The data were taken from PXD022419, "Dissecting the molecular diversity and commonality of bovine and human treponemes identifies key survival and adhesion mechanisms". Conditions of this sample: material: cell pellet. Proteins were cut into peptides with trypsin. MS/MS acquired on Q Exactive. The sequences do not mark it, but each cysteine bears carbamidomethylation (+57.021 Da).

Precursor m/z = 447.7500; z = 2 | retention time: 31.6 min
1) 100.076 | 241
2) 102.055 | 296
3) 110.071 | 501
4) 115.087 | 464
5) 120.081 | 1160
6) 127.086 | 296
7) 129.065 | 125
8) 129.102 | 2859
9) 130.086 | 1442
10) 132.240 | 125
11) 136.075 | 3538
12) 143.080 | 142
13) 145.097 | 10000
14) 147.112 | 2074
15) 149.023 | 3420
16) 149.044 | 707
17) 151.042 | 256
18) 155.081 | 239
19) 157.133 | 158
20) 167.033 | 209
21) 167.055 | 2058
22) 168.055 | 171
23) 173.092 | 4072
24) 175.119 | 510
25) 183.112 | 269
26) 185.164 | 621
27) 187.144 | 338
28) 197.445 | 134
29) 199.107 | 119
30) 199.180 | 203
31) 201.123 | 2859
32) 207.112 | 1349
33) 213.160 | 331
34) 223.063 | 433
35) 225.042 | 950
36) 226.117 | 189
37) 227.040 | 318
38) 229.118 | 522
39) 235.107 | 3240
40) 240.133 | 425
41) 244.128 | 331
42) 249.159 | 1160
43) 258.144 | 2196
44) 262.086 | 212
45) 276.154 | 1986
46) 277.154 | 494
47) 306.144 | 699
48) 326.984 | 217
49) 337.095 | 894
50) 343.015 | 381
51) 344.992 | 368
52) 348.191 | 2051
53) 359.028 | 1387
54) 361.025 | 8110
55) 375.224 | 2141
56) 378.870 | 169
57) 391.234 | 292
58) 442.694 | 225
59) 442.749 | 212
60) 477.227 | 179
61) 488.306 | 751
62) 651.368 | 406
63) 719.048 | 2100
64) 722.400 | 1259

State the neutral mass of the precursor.
First m/z − 1.00728, then × 2: 893.485 Da.

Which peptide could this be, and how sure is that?
TAAYIVEK
Posterior probability: 99%

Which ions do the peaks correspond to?
102.055 is Imm-E; 115.087 is int(AA-CO); 129.102 is y1-H2O; 130.086 is y1-NH3; 136.075 is Imm-Y; 143.080 is int(AA); 145.097 is a2; 147.112 is y1; 155.081 is b2-H2O; 173.092 is b2; 185.164 is int(IV-CO); 201.123 is int(VE-CO); 207.112 is int(AY-CO); 213.160 is int(IV); 226.117 is b3-H2O; 229.118 is int(VE); 235.107 is int(AY); 244.128 is b3; 249.159 is int(YI-CO); 258.144 is y2-H2O; 276.154 is y2; 277.154 is int(YI); 306.144 is int(AAY); 348.191 is int(AYI); 375.224 is y3; 488.306 is y4; 651.368 is y5; 722.400 is y6

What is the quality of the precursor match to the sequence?
The computed m/z is 447.7502; the error is therefore -0.4 ppm.

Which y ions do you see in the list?
y1, y2, y3, y4, y5 and y6.

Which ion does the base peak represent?
The peak at m/z 145.097 is assigned to a2, which represents the first 2 residues (TA), charge 1+, minus CO.